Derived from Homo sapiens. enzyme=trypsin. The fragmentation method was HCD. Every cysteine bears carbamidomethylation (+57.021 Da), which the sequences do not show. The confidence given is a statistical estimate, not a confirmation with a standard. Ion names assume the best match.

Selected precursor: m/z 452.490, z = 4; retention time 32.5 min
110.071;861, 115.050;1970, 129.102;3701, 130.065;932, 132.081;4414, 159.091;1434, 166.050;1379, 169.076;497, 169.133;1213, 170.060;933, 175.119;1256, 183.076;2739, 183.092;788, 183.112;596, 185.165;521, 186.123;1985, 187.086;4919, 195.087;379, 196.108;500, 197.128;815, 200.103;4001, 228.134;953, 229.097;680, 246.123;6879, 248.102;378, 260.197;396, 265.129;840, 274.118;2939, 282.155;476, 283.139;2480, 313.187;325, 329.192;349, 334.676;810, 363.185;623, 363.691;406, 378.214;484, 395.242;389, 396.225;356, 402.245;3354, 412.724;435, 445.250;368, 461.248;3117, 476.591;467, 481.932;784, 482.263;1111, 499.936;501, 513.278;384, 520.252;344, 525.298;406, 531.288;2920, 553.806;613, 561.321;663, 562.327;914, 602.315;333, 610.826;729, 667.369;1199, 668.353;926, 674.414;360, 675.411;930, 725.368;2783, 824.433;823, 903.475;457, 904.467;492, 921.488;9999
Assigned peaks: {"y_1 +R": 175.119, "y_4 +GGL": 402.245, "y_5 +E": 531.288, "y_6 +H": 668.353, "y_6 2+": 334.676, "y_7 +G": 725.368, "y_7 2+": 363.185, "y_8 +V": 824.433, "y_8 2+": 412.724, "y_9 +P": 921.488, "y_9 2+": 461.248, "y_10 2+ +K": 525.298, "y_11 2+ +G": 553.806, "y_12 2+ +N": 610.826, "y_13 2+ +L": 667.369, "y_13 3+": 445.250, "b_2 +SW": 274.118, "y_5-H2O": 513.278, "y_9-H2O": 903.475, "y_9-NH3": 904.467, "y_12-NH3 2+": 602.315, "a_2": 246.123, "GG internal": 115.050, "PV-CO internal": 169.133, "GK internal": 186.123, "GH internal": 195.087, "PV internal": 197.128, "AQ internal": 200.103, "LN internal": 228.134, "AQL internal": 313.187, "PVGHE internal": 520.252, "immonium H": 110.071, "immonium W": 159.091}
Matches:
1) SWAQLNGKPVGHEGGLR with an M+1 precursor [90%]
Modified residues: none | Elemental formula: C79H124N26O23 | Monoisotopic mass: 1804.9333 Da | Intensity explained: 62% | Backbone bonds with an ion: 12 of 16 | Source protein: Protein PRRC2B (PRRC2B, Q5JSZ5) | Protein positions: 143-159 | Precursor neutral mass: 1805.931 Da (M+1 peak)